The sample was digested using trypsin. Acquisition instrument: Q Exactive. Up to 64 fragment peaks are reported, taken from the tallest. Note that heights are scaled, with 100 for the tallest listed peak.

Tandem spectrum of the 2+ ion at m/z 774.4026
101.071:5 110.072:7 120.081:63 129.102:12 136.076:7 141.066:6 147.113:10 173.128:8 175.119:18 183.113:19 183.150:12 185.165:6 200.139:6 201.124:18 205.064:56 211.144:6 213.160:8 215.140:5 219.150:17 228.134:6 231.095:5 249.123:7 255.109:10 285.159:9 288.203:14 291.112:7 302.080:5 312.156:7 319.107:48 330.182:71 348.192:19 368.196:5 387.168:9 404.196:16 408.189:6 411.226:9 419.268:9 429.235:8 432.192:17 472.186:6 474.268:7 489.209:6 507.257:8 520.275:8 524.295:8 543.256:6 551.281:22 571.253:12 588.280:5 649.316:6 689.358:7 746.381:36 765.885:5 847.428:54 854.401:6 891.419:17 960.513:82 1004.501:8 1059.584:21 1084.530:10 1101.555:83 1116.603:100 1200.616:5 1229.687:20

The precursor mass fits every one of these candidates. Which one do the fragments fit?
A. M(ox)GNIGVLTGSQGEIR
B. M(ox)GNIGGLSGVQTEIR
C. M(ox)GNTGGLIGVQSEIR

A - M(ox)GNIGVLTGSQGEIR.

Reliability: 90%
Ions assigned: 175.119 y(1), 288.203 y(2), 474.268 y(4), 689.358 y(6), 746.381 y(7), 847.428 y(8), 960.513 y(9), 1059.584 y(10), 1116.603 y(11), 1229.687 y(12), 205.064 b(2), 319.107 b(3), 432.192 b(4), 489.209 b(5), 588.280 b(6), 141.066 b(2)-CH4SO, 255.109 b(3)-CH4SO, 302.080 b(3)-NH3, 368.196 b(4)-CH4SO, 472.186 b(5)-NH3, 571.253 b(6)-NH3, 291.112 a(3), 404.196 a(4), 765.885 parent-NH3^2, 185.165 int VL-CO, 200.139 int NI-CO, 213.160 int VL, 215.140 int LT, 228.134 int NI, 101.071 imm. Q